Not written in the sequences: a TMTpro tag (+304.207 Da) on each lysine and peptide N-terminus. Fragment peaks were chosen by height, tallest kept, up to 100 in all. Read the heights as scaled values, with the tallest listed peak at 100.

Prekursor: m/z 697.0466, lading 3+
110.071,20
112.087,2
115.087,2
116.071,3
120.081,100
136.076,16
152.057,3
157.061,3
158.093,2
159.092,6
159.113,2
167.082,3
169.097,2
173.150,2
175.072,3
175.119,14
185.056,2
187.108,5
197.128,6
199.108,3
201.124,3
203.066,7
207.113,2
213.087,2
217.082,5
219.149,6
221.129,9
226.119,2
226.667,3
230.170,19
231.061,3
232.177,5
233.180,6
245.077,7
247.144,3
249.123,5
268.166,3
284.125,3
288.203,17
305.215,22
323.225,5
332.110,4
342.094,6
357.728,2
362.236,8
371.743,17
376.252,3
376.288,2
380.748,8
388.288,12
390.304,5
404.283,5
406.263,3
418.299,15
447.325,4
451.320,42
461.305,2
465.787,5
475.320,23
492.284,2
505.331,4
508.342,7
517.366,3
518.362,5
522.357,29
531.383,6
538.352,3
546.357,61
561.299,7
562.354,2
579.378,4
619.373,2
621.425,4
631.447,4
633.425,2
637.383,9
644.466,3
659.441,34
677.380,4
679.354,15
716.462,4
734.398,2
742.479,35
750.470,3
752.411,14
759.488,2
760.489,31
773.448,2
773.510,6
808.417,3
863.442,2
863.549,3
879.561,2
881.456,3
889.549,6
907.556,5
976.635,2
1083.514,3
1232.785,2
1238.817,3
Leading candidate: GLAITFVSDEN(+0.98)DAK
Probability correct: 99%
PTMs: deamidation on N11; Elemental formula: C80[13C]14H151N17[15N]4O31; Mass error: -2.7 ppm; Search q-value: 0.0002; Neutral mass: 2088.118 Da
Peak labels: 451.320 -> y1 +K; 522.357 -> y2 +A; 637.383 -> y3 +D; 752.411 -> y4 +N(+0.98); 881.456 -> y5 +E; 1083.514 -> y7 +SD; 362.236 -> b1 +G; 475.320 -> b2 +L; 546.357 -> b3 +A; 659.441 -> b4 +I; 760.489 -> b5 +T; 907.556 -> b6 +F; 505.331 -> y2-NH3; 619.373 -> y3-H2O; 734.398 -> y4-H2O; 863.442 -> y5-H2O; 742.479 -> b5-H2O; 889.549 -> b6-H2O; 447.325 -> a2; 518.362 -> a3; 631.447 -> a4; 879.561 -> a6; 159.113 -> internal VS-CO; 169.097 -> internal VS-H2O; 175.072 -> internal SD-CO; 185.056 -> internal SD-H2O; 187.108 -> internal VS; 203.066 -> internal SD; 217.082 -> internal DE-CO; 219.149 -> internal FV-CO; 221.129 -> internal TF-CO; 231.061 -> internal N(+0.98)D; 245.077 -> internal DE; 247.144 -> internal FV; 249.123 -> internal TF; 332.110 -> internal SDE; 120.081 -> immonium F; 305.215 -> whole tag

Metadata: The sample was prepared from Homo sapiens. Sample conditions: strain: LNCaP; material: nuclear lysate. The protease used was trypsin. Acquired on Orbitrap Exploris 480 with HCD.